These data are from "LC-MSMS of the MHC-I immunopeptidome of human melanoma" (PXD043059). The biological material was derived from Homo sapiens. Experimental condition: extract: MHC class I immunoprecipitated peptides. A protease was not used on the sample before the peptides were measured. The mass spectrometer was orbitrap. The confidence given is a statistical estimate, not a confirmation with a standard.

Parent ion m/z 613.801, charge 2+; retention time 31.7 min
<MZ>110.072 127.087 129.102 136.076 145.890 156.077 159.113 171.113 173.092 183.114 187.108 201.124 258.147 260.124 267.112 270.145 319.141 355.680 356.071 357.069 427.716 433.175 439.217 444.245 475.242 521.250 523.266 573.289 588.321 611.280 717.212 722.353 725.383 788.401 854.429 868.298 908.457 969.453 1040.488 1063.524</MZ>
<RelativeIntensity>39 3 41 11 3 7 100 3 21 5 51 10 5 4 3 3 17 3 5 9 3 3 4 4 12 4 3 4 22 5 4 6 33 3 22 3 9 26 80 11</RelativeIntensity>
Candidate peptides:
#1 SVADEHLRHY: secure
PTMs: none
Elemental formula: C53H79N17O17
Monoisotopic mass: 1225.5840 Da
Matched intensity: 72%
Bond coverage: 8 of 9
Protein match: Protein tweety homolog 2 (TTYH2, Q9BSA4)
Residues whose order the peaks leave open: S1-V2
Assignments: 159.113 a2, 1040.488 y8, 187.108 b2, 110.072 H immonium, 725.383 y5, 969.453 y7, 854.429 y6, 588.321 y4, 319.141 y2, 475.242 y3, 136.076 Y immonium, 908.457 b8, 258.147 b3, 427.716 y6^2, 171.113 internal-VA, 523.266 b9^2